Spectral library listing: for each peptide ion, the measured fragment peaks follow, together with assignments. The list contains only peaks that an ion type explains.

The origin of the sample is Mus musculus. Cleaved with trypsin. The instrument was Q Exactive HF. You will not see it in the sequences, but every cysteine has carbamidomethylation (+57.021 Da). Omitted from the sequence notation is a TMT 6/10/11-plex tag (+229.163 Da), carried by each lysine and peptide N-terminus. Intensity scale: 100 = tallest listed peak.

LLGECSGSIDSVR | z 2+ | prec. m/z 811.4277
```text
mz[112.09]=4 (imm R-NH3)
mz[133.04]=5 (imm C(cam))
mz[158.09]=10 (y1-NH3)
mz[159.11]=9 (int. SV-CO)
mz[173.13]=3 (int. SI-CO)
mz[175.12]=45 (y1)
mz[187.07]=3 (int. GE)
mz[187.11]=6 (int. SV)
mz[201.12]=3 (int. SI)
mz[229.12]=3 (int. ID)
mz[230.17]=100 (whole tag)
mz[257.16]=5 (y2-NH3)
mz[274.19]=4 (y2)
mz[315.26]=28 (a1)
mz[316.15]=2 (int. SID)
mz[343.21]=3 (y3-H2O)
mz[343.25]=39 (b1)
mz[344.19]=4 (y3-NH3)
mz[347.10]=3 (int. GEC)
mz[361.22]=66 (y3)
mz[428.34]=4 (a2)
mz[456.34]=13 (b2)
mz[459.22]=3 (y4-NH3)
mz[476.25]=5 (y4)
mz[513.36]=7 (b3)
mz[614.41]=5 (a4)
mz[642.40]=15 (b4)
mz[733.39]=4 (y7)
mz[774.44]=4 (a5)
mz[802.43]=9 (b5)
mz[820.42]=4 (y8)
mz[861.47]=2 (a6)
mz[889.47]=5 (b6)
mz[946.49]=6 (b7)
mz[980.45]=8 (y9)
mz[1005.52]=6 (a8)
mz[1015.51]=6 (b8-H2O)
mz[1033.52]=10 (b8)
mz[1166.52]=14 (y11)
mz[1261.63]=8 (b10)
mz[1279.60]=11 (y12)
```
Assignment confidence: 99%